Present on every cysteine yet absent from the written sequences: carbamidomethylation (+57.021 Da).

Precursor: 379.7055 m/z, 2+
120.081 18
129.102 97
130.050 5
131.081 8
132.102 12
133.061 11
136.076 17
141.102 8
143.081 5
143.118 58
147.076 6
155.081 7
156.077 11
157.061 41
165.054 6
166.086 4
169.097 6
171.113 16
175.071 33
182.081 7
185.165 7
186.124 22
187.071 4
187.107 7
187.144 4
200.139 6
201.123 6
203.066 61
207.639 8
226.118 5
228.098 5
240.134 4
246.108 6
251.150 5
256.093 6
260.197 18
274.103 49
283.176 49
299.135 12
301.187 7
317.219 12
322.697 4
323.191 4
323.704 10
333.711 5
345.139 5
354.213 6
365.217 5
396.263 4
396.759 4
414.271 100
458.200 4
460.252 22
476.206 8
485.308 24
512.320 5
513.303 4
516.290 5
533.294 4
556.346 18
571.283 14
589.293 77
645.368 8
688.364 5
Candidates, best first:
  SDAAPGKL - confident, 99%
Modifications: none
Precursor error: -0.8 ppm
Share of listed intensity explained: 41%
Protein match: Dimethyladenosine transferase 1, mitochondrial (TFB1M, Q8WVM0)
Taxon: Homo sapiens
Observed mass: 757.396 Da
Order not shown by the fragments: S1-D2
Assigned peaks: 132.102 is y1 | 175.071 is a2 | 203.066 is b2 | 207.639 is y4²⁺ | 226.118 is internal APG | 240.134 is internal AAP | 246.108 is a3 | 256.093 is b3-H2O | 260.197 is y2 | 274.103 is b3 | 283.176 is internal PGK | 317.219 is y3 | 345.139 is b4 | 354.213 is internal APGK | 396.263 is y4-H2O | 414.271 is y4 | 485.308 is y5 | 556.346 is y6

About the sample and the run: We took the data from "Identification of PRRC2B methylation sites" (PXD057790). Source species: Homo sapiens. Sample details: strain: HEK 293T; extract: chymotrypsin digest. The digesting enzyme was chymotrypsin. Note that the data were acquired on Q Exactive with HCD fragmentation.